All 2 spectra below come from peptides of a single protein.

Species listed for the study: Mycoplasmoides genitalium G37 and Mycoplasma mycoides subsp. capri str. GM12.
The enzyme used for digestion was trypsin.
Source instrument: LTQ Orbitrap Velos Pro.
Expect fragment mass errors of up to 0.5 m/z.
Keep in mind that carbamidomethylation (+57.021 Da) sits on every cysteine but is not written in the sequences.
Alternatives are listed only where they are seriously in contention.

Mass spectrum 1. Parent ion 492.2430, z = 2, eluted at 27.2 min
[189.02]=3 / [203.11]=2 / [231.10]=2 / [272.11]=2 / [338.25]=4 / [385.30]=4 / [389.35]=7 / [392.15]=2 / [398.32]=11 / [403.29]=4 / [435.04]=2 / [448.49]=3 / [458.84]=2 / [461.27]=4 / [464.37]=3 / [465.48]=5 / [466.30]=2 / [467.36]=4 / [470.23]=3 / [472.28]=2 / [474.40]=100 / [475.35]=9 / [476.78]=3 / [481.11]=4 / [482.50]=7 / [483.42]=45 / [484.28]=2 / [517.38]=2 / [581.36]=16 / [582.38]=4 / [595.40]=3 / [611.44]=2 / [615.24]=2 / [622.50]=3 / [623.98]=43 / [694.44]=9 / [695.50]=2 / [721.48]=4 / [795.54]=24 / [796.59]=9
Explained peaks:
ion	m/z
y2	338.25
y3	467.36
y4	581.36
y5	694.44
y6	795.54
y6 2+	398.32
b2	189.02
b4	403.29
b5	517.38
b3-H2O	272.11
b4-H2O	385.30
precursor-H2O 2+	483.42
y4 M+1	582.38
y5 M+1	695.50
y6 M+1	796.59
Rank 1: STTLNEYR - secure, 99%

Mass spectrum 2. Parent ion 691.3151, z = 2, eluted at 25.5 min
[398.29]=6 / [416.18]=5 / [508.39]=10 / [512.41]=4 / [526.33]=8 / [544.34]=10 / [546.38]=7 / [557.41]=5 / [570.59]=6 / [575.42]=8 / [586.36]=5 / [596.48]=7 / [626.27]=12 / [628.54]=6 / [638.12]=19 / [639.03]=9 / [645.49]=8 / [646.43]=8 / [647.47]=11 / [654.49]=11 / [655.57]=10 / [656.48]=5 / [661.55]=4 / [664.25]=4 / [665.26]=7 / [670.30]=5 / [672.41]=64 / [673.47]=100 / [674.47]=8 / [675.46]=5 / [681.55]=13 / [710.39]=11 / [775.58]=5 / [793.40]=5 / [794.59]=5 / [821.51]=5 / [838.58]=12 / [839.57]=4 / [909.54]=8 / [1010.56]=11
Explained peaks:
ion	m/z
y5	596.48
y6	710.39
y7	838.58
y8	909.54
y9	1010.56
b5	544.34
b6	672.41
y7-NH3	821.51
b5-H2O	526.33
b6-H2O	654.49
y7 M+1	839.57
Rank 1: ELETAQNDGNYK - secure, 99%

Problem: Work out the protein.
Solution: IstB-like ATP binding family protein (TS59_0675, A0AAE2JTN0, Mycoplasma mycoides).

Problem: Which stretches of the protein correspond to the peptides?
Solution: STTLNEYR (167-174), ELETAQNDGNYK (339-350).

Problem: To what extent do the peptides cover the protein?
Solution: Covered residues: 20/713 (3%).